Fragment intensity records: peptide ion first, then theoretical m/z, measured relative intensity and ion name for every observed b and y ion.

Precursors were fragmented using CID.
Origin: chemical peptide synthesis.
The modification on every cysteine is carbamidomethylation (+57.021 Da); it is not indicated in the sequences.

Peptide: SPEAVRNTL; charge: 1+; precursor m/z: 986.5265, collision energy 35
314.135 <4> b3
385.172 <4> b4
484.240 <12> b5
503.294 <6> y4
602.362 <3> y5
640.341 <30> b6
673.399 <100> y6
754.384 <12> b7
802.442 <26> y7
855.432 <18> b8
899.495 <6> y8

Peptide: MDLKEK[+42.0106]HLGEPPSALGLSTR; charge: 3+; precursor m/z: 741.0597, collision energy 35
247.075 <2> b2
360.159 <1> b3
363.199 <3> y3
451.259 <5> y9++
462.734 <5> b7++
476.283 <1> y4
499.785 <100> y10++
519.276 <8> b8++
533.304 <9> y5
547.787 <4> b9++
612.308 <39> b10++
617.296 <3> b5
646.388 <5> y6
649.359 <4> y13++
660.834 <10> b11++
709.361 <3> b12++
717.425 <6> y7
752.877 <1> b13++
787.402 <3> b6
788.395 <2> b14++
802.941 <6> y15++
804.457 <6> y8
844.937 <5> b15++
867.463 <4> y16++
873.448 <1> b16++
901.510 <18> y9
924.461 <6> b7
931.510 <5> y17++
988.052 <3> y18++
998.563 <36> y10
1024.030 <2> b19++
1037.545 <2> b8
1045.566 <4> y19++
1094.566 <1> b9
1127.605 <2> y11
1184.627 <10> y12
1223.609 <30> b10
1297.711 <1> y13

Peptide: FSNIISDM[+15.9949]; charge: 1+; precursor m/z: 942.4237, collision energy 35
281.080 <2> y2
349.151 <7> b3
368.112 <9> y3
462.235 <39> b4
481.196 <43> y4
575.319 <100> b5
594.280 <9> y5
662.351 <19> b6
708.323 <12> y6
777.378 <60> b7
795.355 <4> y7

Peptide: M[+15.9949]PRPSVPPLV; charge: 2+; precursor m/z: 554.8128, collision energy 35
231.170 <1> y2
328.223 <3> y3
391.205 <12> b7++
401.197 <3> b3
425.276 <99> y4
432.769 <2> y8++
439.731 <16> b8++
481.295 <3> y9++
496.273 <67> b9++
524.344 <4> y5
684.350 <100> b6
708.429 <3> y7
781.403 <4> b7
864.530 <2> y8
991.539 <4> b9

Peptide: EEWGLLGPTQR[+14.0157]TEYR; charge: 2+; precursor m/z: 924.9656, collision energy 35
338.182 <30> y2
467.225 <3> y3
484.251 <22> y7++
502.193 <5> b4
532.778 <2> y8++
561.289 <4> y9++
568.273 <7> y4
615.277 <5> b5
617.831 <4> y10++
674.373 <3> y11++
702.883 <6> y12++
728.361 <3> b6
738.389 <2> y5
785.383 <2> b7
795.923 <100> y13++
837.910 <1> b14++
860.444 <49> y14++
866.448 <2> y6
1064.548 <2> y8
1121.570 <4> y9
1234.654 <2> y10
1281.659 <4> b11
1382.706 <4> b12
1511.749 <47> b13
1674.812 <9> b14

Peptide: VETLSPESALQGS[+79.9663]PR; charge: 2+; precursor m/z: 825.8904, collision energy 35
272.172 <8> y2
330.166 <8> b3
404.689 <2> y7++
439.170 <5> y3
443.250 <4> b4
496.192 <10> y4
512.727 <20> y9++
530.282 <12> b5
561.253 <12> y10++
604.769 <8> y11++
624.250 <5> y5
627.335 <3> b6
661.311 <4> y12++
711.835 <29> y13++
737.334 <15> y6
756.377 <6> b7
776.356 <30> y14++
808.371 <27> y7
895.403 <10> y8
914.447 <4> b9
1024.446 <8> y9
1027.531 <42> b10
1121.499 <100> y10
1155.589 <11> b11
1208.531 <32> y11
1212.611 <3> b12
1321.615 <4> y12
1379.609 <1> b13
1422.662 <4> y13
1476.662 <1> b14

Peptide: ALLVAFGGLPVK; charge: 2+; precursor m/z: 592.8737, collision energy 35
185.128 <6> b2
246.181 <3> y2
298.213 <20> b3
343.234 <94> y3
397.281 <21> b4
444.271 <1> y9++
456.318 <19> y4
468.318 <30> b5
500.813 <23> y10++
513.340 <23> y5
557.355 <2> y11++
570.361 <45> y6
615.386 <25> b6
672.408 <18> b7
717.429 <57> y7
729.429 <21> b8
788.466 <72> y8
842.513 <100> b9
887.535 <33> y9
939.566 <2> b10
1000.619 <16> y10
1038.635 <41> b11

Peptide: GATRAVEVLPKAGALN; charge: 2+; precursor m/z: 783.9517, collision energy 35
386.215 <2> b4
441.774 <3> y9++
445.241 <2> y5
457.252 <1> b5
556.320 <7> b6
561.835 <1> b11++
573.336 <3> y6
597.354 <9> b12++
625.864 <3> b13++
661.383 <3> b14++
669.399 <4> y13++
670.388 <26> y7
685.363 <53> b7
717.925 <8> b15++
719.922 <2> y14++
755.441 <1> y15++
882.541 <4> y9
897.515 <100> b9
994.568 <3> b10
1011.583 <6> y10
1122.663 <10> b11
1181.689 <2> y12
1193.700 <2> b12

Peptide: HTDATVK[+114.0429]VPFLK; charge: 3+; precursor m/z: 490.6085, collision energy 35
147.113 <3> y1
239.114 <3> b2
252.663 <2> y4++
260.197 <6> y2
302.197 <3> y5++
354.141 <13> b3
407.265 <10> y3
423.266 <100> y6++
425.178 <47> b4
434.220 <22> b7++
472.800 <49> y7++
483.754 <9> b8++
504.318 <96> y4
523.324 <7> y8++
526.226 <26> b5
532.280 <5> b9++
558.842 <19> y9++
603.386 <79> y5
605.814 <6> b10++
616.356 <2> y10++
625.294 <69> b6
662.356 <27> b11++
666.880 <3> y11++
845.524 <23> y6
867.432 <2> b7
944.593 <1> y7

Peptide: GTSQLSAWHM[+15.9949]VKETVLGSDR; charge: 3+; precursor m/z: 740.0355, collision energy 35
374.167 <2> b4
377.178 <3> y3
434.199 <23> y4
438.725 <2> y8++
484.733 <2> b9++
487.251 <6> b5
502.772 <7> y9++
547.283 <24> y5
552.306 <4> y10++
558.251 <2> b10++
574.283 <4> b6
607.785 <1> b11++
625.824 <25> y11++
645.320 <4> b7
646.352 <12> y6
671.832 <3> b12++
694.354 <21> y12++
747.400 <10> y7
786.877 <3> b14++
787.393 <25> y13++
822.912 <26> y14++
831.400 <4> b8
836.412 <12> b15++
866.428 <100> y15++
876.442 <15> y8
892.954 <13> b16++
921.464 <4> b17++
922.970 <30> y16++
964.980 <2> b18++
968.458 <8> b9
986.999 <10> y17++
1004.537 <4> y9
1022.494 <17> b19++
1030.515 <21> y18++
1081.039 <1> y19++
1103.605 <2> y10
1115.494 <2> b10
1214.562 <8> b11
1250.641 <1> y11